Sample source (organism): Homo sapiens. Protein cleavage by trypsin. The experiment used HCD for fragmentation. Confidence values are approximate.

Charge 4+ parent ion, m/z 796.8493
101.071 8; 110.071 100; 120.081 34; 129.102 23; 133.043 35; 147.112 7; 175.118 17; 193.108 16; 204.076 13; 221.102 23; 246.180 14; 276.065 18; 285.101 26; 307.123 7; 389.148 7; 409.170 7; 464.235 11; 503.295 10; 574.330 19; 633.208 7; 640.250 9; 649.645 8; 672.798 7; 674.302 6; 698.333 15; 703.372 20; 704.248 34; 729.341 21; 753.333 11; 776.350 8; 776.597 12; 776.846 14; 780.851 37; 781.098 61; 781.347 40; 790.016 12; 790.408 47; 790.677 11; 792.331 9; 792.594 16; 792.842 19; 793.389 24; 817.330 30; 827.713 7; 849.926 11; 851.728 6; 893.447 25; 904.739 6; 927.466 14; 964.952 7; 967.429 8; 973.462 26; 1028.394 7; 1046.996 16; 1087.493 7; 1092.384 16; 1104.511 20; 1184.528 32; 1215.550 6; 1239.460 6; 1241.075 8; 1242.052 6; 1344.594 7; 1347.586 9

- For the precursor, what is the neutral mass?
  Computed: 3183.368 Da. Method: (m/z − 1.00728) × 4.

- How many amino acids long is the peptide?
  Residue count: 26.

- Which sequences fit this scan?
  HM[Oxidation]STC[Carbamidomethyl]ALC[Carbamidomethyl]DFC[Carbamidomethyl]SLKLEQC[Carbamidomethyl]HSEASLQR [near certain, 99%]

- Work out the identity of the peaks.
  Q immonium (101.071); H immonium (110.071); F immonium (120.081); C(cam) immonium (133.043); y1 (175.118); b2-CH4SO (221.102); internal-C[Carbamidomethyl]D (276.065); b2 (285.101); internal-LC[Carbamidomethyl]D (389.148); b7^2+ (409.170); y8^2+ (464.235); y4 (503.295); y5 (574.330); b5 (633.208); b6-CH4SO (640.250); y11^2+ (672.798); y17^3+ (698.333); y6 (703.372); b6 (704.248); y12^2+ (729.341); b7-CH4SO (753.333); precursor-CH4SO^4+ (780.851); precursor-CH4SO^4+ iso1 (781.098); precursor-CH4SO^4+ iso2 (781.347); y19^3+ (790.016); y7 (790.408); precursor-NH3^4+ (792.594); precursor-NH3^4+ iso1 (792.842); y13^2+ (793.389); b7 (817.330); y20^3+ (827.713); y14^2+ (849.926); y15^2+ (893.447); y22^3+ (904.739); y8 (927.466); y16-NH3^2+ (964.952); y24^3+ (967.429); y16^2+ (973.462); b9-CH4SO (1028.394); y17^2+ (1046.996); y9 (1087.493); b9 (1092.384); y18^2+ (1104.511); y19^2+ (1184.528); y10 (1215.550); b10 (1239.460); y20^2+ (1241.075); y11 (1344.594); y22-H2O^2+ (1347.586)

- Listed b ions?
  b2, b5, b6, b7, b9 and b10.